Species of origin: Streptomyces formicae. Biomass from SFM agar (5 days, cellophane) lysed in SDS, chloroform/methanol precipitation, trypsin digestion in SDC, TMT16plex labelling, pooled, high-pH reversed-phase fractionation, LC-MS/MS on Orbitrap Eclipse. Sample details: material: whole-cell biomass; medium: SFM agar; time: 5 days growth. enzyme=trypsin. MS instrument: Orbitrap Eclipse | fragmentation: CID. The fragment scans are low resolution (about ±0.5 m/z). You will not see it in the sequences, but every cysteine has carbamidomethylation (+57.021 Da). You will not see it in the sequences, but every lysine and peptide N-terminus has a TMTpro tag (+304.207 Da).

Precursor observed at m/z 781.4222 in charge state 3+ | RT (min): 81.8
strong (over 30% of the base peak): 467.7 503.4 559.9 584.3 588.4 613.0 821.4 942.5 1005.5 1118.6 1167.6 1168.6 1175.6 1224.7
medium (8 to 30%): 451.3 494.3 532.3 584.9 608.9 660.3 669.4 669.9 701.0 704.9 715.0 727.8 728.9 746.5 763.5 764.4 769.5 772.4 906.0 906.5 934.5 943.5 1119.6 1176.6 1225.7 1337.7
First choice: ASDGEGIALGPQPTLVDLER, probable, 90%
Modifications: only the fixed ones
Molecular formula: C95[13C]7H169N25[15N]2O35
Monoisotopic mass: 2341.2450 Da
Precursor mass error: -0.1 ppm
Bond coverage: 7 of 19
From protein: histidine kinase (KY5_0643c, A0A291Q1P7)
Residues: 291-310
Organism: Streptomyces formicae
Measured neutral mass: 2341.245 Da
Order taken from the database: A1-G6, P11-Q12, P13-V16, D17-R20
Identified fragments: 532.3 is y4, 942.5 is y8, 1167.6 is y10, 584.3 is y10++, 1224.7 is y11, 613.0 is y11++, 1337.7 is y12, 669.4 is y12++, 704.9 is y13++, 821.4 is b6, 934.5 is b7, 1005.5 is b8, 503.4 is b8++, 1118.6 is b9, 559.9 is b9++, 1175.6 is b10, 588.4 is b10++, 701.0 is b12++, 906.0 is b16++, 943.5 is y8 M+1, 1119.6 is b9 M+1, 1168.6 is y10 M+1, 1176.6 is b10 M+1, 1225.7 is y11 M+1